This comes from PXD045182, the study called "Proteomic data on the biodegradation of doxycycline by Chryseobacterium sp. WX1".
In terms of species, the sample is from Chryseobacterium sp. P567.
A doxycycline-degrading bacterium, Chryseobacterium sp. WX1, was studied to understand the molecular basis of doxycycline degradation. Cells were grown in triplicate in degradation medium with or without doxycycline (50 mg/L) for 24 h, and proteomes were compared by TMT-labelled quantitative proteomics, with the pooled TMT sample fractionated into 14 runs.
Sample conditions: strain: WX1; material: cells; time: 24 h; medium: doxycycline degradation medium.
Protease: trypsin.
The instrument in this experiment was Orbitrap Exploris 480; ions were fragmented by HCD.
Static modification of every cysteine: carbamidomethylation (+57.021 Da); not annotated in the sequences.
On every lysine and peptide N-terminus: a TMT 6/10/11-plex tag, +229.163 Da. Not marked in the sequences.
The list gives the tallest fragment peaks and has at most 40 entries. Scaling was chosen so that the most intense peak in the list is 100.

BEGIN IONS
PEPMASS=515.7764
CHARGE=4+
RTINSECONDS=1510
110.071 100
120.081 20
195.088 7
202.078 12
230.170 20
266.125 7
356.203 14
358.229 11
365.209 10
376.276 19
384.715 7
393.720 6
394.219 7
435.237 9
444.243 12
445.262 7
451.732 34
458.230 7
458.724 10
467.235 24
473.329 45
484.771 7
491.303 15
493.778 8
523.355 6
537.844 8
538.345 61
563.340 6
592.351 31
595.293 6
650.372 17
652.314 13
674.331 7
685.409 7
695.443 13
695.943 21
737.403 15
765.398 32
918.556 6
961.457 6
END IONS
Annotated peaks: 110.071 [immonium H] | 592.351 [y3] | 120.081 [immonium F] | 230.170 [intact tag] | 376.276 [y1] | 491.303 [y2] | 356.203 [y4-18(2+)] | 444.243 [y6(2+)] | 358.229 [b1] | 365.209 [y4(2+)] | 435.237 [y6-18(2+)] | 493.778 [y7(2+)] | 445.262 [b2] | 195.088 [internal GH] | 384.715 [y5-18(2+)] | 674.331 [b4] | 484.771 [y7-18(2+)] | 961.457 [b7] | 393.720 [y5(2+)]
First choice: QSNDGT[-18.0106]FLVTGHTDK [0.45] or QSNDGTFLVT[-18.0106]GHTDK [0.40]
Same sequence; the site is what is uncertain.
From protein: OmpA family protein (EU348_11990, A0A411DNB2) | Residues: 385-399 | Precursor neutral mass: 2059.076 Da